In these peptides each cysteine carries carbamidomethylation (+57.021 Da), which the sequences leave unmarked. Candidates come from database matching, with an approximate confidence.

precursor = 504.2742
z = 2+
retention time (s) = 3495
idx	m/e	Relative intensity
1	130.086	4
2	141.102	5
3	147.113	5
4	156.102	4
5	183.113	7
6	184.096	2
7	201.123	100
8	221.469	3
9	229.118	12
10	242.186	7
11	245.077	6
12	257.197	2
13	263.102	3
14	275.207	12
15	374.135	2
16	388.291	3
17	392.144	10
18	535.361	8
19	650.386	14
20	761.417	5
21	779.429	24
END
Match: DLQ(deam)N(deam)FLKK, confident, 99%
PTMs: deamidation on Q3 and deamidation on N4 | Bonds covered: 6 of 7 | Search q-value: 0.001 | Observed mass: 1006.534 Da | Order not fixed by the main ion series: D1-L2
Identified fragments: {"147.11": "y1", "275.21": "y2", "388.29": "y3", "535.36": "y4", "650.39": "y5", "779.43": "y6", "229.12": "b2", "130.09": "y1-NH3", "257.20": "y2-H2O", "201.12": "a2", "242.19": "internal-LK", "245.08": "internal-Q(deam)N(deam)", "263.10": "internal-N(deam)F", "392.14": "internal-Q(deam)N(deam)F"}

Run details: The biological material was derived from Homo sapiens. Sample conditions: material: archaeological dental calculus. Proteins were proteolysed with trypsin. MS instrument: Q Exactive.